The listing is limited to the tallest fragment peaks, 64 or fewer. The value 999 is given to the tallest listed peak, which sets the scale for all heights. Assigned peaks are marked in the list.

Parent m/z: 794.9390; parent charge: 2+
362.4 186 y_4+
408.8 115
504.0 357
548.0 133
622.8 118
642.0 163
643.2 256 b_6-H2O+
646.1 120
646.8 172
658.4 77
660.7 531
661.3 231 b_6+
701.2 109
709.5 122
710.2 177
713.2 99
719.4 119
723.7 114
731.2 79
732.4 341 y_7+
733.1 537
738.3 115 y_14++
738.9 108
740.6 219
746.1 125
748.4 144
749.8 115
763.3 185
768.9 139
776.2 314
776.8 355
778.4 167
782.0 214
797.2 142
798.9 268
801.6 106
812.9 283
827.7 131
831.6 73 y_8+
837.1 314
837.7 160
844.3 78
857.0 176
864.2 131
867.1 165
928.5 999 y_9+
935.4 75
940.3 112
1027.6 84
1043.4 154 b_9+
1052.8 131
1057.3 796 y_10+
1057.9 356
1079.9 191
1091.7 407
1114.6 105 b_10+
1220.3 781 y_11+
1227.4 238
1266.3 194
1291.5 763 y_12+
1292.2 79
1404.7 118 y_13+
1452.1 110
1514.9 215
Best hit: LAIAYEPVWAIGTGK (99%)
Elemental formula: C76H117N17O20
Calculated mass: 1587.8661 Da
Error: -1.7 ppm
Share of listed intensity explained: 34%
Backbone bonds with an ion: 11 of 14
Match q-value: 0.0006
Protein: Triosephosphate isomerase (tpiA, A0ABQ0E7S5)
Observed mass: 1587.863 Da
Order not fixed by the main ion series: G12-K15

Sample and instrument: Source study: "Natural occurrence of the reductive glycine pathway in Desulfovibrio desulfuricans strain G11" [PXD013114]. The material is from Desulfovibrio falkowii. Recorded for this sample: strain: G11 (DSM 7057); material: cells; medium: heterotrophic (acetate/H2/CO2/sulphate); time: late exponential phase. Digestion was done with trypsin. Instrument and fragmentation method: LTQ Orbitrap, CID. The fragment scans are low resolution (about ±0.5 m/z).